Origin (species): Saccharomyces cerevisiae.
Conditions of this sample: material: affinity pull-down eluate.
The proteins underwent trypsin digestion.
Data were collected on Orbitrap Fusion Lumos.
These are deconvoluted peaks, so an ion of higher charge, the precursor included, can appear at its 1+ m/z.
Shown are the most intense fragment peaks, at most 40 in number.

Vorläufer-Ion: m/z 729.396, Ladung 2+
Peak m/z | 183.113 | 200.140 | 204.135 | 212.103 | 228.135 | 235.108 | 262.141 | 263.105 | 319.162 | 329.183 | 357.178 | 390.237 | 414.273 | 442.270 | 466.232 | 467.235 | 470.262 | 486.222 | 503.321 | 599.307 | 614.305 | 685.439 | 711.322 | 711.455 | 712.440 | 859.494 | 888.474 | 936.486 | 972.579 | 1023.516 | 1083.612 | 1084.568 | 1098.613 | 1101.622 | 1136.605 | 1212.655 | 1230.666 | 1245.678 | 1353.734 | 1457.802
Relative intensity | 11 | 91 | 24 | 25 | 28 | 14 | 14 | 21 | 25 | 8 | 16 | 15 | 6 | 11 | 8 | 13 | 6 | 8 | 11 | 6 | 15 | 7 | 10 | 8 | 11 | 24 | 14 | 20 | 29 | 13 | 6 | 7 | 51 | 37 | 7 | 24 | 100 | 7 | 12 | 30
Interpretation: NIEELENLLKDK
Confidence in the match: 99%
Modifications: none
Chemical formula: C63H108N16O23
Share of listed intensity explained: 60%
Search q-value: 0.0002
Organism: Saccharomyces cerevisiae
Order taken from the database: N1-I2, E6-L8, D11-K12
Marked peaks: y2 262.141, y3 390.237, y4 503.321, y7 859.494, y8 972.579, y9 1101.622, y10 1230.666, b2 228.135, b3 357.178, b4 486.222, b5 599.307, y6-H2O 712.440, y9-H2O 1083.612, y10-H2O 1212.655, b6-NH3 711.322, a2 200.140, a3 329.183, parent 1457.802, int(LENL) 470.262